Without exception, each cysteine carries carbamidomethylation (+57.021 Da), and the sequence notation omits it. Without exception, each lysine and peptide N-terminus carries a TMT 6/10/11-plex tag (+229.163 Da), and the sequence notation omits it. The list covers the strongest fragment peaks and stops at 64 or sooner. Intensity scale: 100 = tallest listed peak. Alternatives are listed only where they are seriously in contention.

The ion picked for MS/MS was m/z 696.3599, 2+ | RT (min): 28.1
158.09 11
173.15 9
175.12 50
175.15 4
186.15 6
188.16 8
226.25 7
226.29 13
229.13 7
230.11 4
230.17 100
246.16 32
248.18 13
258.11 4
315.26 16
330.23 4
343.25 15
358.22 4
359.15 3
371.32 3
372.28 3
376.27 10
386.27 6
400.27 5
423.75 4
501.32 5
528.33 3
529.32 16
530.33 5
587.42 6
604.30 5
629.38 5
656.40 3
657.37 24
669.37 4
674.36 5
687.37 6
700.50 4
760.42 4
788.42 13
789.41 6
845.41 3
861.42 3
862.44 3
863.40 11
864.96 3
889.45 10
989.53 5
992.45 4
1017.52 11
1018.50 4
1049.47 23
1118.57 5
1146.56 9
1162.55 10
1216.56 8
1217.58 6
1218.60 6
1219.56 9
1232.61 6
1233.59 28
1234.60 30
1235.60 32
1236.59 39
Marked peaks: 158.09 is y1-NH3, 175.12 is y1, 229.13 is y2-NH3, 230.17 is intact tag, 246.16 is y2, 315.26 is a1, 343.25 is b1, 359.15 is int. TQE, 372.28 is a2, 400.27 is b2, 501.32 is a3, 529.32 is b3, 604.30 is y5, 629.38 is a4, 657.37 is b4, 760.42 is a5, 788.42 is b5, 863.40 is y7, 889.45 is b6, 992.45 is y8, 1017.52 is b7, 1049.47 is y9, 1118.57 is a8, 1146.56 is b8, 1217.58 is b9
What it could be:
#1 LGEQMTQEAR: firm
PTMs: only the fixed ones; Formula: C54[13C]4H99N16[15N]O20S; Explained intensity: 54%; Bond coverage: 9 of 9; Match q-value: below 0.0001; Organism: Homo sapiens

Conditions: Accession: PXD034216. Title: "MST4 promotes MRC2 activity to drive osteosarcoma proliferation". The sample was taken from Homo sapiens. The sample: strain: SaOS-2; material: osteosarcoma cells; tmt mix: MST4 overexpression and empty vector control, three replicates each. Digested with trypsin. How were the spectra acquired? On Orbitrap Fusion, using HCD.